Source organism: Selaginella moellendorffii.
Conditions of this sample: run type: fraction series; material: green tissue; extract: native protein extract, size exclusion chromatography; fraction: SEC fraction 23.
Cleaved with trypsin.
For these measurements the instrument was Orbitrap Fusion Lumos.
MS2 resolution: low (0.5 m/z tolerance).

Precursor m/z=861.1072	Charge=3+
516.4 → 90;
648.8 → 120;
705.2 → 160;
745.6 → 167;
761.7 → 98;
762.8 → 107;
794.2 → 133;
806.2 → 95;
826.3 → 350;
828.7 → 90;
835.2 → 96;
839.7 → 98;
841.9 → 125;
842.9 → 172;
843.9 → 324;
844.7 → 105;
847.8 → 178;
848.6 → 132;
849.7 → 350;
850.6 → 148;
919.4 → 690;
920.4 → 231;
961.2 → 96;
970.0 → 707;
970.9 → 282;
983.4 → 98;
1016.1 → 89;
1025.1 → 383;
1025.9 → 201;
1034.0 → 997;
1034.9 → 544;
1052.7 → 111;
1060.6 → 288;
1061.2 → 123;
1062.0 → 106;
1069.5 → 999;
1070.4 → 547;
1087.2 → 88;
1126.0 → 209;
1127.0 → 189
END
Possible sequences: {"SDELAQTWEIISPLLEEIETHK": "highly likely, 90%"}
Modified residues: none | Formula: C115H181N27O40 | Theoretical neutral mass: 2580.2959 Da | Mass error: +1.5 ppm | Intensity explained: 44% | Cleavages seen: 9 of 21 | Protein: Glucose-6-phosphate 1-dehydrogenase (SELMODRAFT_446107, D8SNS4) | Location: 1115-1136
Assignments: b5 at 516.4, y11^2+ at 648.8, y12^2+ at 705.2, y13^2+ at 761.7, y14^2+ at 826.3, y15^2+ at 919.4, y16^2+ at 970.0, y17^2+ at 1034.0, y18^2+ at 1069.5, y19^2+ at 1126.0